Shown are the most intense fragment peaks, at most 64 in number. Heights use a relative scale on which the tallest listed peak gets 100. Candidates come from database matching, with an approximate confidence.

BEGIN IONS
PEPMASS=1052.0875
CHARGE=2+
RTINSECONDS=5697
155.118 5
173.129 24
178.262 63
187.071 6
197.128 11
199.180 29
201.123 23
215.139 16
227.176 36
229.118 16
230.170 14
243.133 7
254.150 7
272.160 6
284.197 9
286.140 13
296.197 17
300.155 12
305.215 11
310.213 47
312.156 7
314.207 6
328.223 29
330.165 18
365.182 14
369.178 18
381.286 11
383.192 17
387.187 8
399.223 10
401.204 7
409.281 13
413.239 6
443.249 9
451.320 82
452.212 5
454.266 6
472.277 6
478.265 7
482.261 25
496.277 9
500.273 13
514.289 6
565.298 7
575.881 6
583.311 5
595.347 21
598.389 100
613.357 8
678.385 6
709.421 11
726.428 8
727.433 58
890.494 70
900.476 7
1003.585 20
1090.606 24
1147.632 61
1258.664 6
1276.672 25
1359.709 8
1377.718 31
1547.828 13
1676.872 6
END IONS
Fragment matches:
451.320: y1
598.389: y2
727.433: y3
890.494: y4
1003.585: y5
1090.606: y6
1147.632: y7
1276.672: y8
1377.718: y9
1547.828: y11
1676.872: y12
227.176: b2
328.223: b3
613.357: b6
709.421: y3-H2O
1258.664: y8-H2O
1359.709: y9-H2O
310.213: b3-H2O
409.281: b4-H2O
595.347: b6-H2O
199.180: a2
173.129: internal-TV-CO
187.071: internal-EG
197.128: internal-LT-H2O
201.123: internal-TV
215.139: internal-LT
229.118: internal-VE
254.150: internal-GLT-H2O
272.160: internal-GLT
286.140: internal-VEG
296.197: internal-LTV-H2O
300.155: internal-EGL
312.156: internal-TVE-H2O
314.207: internal-LTV
330.165: internal-TVE
387.187: internal-TVEG
399.223: internal-VEGL
401.204: internal-EGLT
443.249: internal-LTVE
305.215: cleaved tag
Plausible peptides:
  ILTVEGLTEGSLYEFK[TMTpro], 99%
Calculated monoisotopic mass: 2102.1472 Da | Precursor mass error: +6.3 ppm | Share of listed intensity explained: 77% | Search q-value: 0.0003 | Species: Mus musculus | Order not shown by the fragments: none

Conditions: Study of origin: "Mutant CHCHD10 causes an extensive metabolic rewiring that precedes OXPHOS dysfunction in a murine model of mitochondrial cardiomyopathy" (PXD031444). Source species: Mus musculus. Experimental condition: material: heart. The proteins underwent trypsin digestion. The mass spectrometer used was Orbitrap Fusion Lumos, with HCD as the fragmentation method.